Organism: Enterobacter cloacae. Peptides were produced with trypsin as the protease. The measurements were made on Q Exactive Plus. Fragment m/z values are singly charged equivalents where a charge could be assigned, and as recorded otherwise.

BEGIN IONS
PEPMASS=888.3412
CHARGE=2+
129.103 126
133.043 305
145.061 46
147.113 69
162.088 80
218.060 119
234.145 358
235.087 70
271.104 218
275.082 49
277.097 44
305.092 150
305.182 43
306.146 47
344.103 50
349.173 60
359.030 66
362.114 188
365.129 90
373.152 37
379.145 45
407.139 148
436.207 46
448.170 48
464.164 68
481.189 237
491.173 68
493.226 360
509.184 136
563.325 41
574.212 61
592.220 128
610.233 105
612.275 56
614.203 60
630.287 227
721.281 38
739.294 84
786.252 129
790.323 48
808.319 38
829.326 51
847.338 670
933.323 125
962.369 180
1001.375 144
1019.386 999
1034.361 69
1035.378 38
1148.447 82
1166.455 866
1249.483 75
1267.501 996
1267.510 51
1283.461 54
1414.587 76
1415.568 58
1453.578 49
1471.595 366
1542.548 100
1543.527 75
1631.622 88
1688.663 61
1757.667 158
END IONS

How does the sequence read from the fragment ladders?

The 2+ precursor at m/z 888.3412 corresponds to a neutral mass of 1774.668 Da.

y series from the C-terminal end, starting value H2O + H+ (19.018):
y1 147.113: +128.095 = K
y2 234.145: +87.032 = S
y3 349.173: +115.028 = D
y4 436.207: +87.034 = S
y5 493.226: +57.019 = G
y6 630.287: +137.061 = H
y7 790.323: +160.036 = C(+57.02)
y8 847.338: +57.015 = G
y9 962.369: +115.031 = D
y10 1019.386: +57.017 = G
y11 1166.455: +147.069 = F
y12 1267.501: +101.046 = T
y13 1414.587: +147.086 = F
y14 1471.595: +57.008 = G
y15 1631.622: +160.027 = C(+57.02)
y16 1688.663: +57.041 = G
Going from the last y ion to the whole peptide (MH+): 87.01 = S

b series, N-terminal end first, starting from the mass of a proton (1.007):
b2 145.061: +144.054 = tentatively G + S, order unknown
b3 305.092: +160.031 = C(+57.02)
b4 362.114: +57.022 = G
b5 509.184: +147.070 = F
b6 610.233: +101.049 = T
b? 1283.461: +673.228 = an unresolved gap
b? 1542.548: +259.087 = tentatively C(+57.02) + V, or M + Q, order unknown
How far from the last b ion to MH+ minus water? 215.12 = tentatively K + S, order unknown

matched_peptide = SGC[+57.0215]GFTFGDGC[+57.0215]HGSDSK; calculated_mass = 1774.668 Da.

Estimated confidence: 99%
Marked peaks: {"y1": 147.11, "y2": 234.15, "y3": 349.17, "y4": 436.21, "y5": 493.23, "y6": 630.29, "y7": 790.32, "y8": 847.34, "y9": 962.37, "y10": 1019.39, "y11": 1166.46, "y12": 1267.50, "y13": 1414.59, "y14": 1471.60, "y15": 1631.62, "y16": 1688.66, "b2": 145.06, "b3": 305.09, "b4": 362.11, "b5": 509.18, "b6": 610.23, "b12": 1283.46, "b15": 1542.55, "y1-H2O": 129.10, "y6-H2O": 612.28, "y8-H2O": 829.33, "y10-H2O": 1001.38, "y11-H2O": 1148.45, "y12-H2O": 1249.48, "y14-H2O": 1453.58, "b4-H2O": 344.10, "b5-H2O": 491.17, "b6-H2O": 592.22, "b7-H2O": 739.29, "a3": 277.10, "a5": 481.19, "internal GC[+57.0215]": 218.06, "internal GC[+57.0215]G": 275.08, "internal GFT": 306.15, "internal C[+57.0215]GF": 365.13, "imm C(cam)": 133.04, "y13 iso1": 1415.57, "b15 iso1": 1543.53}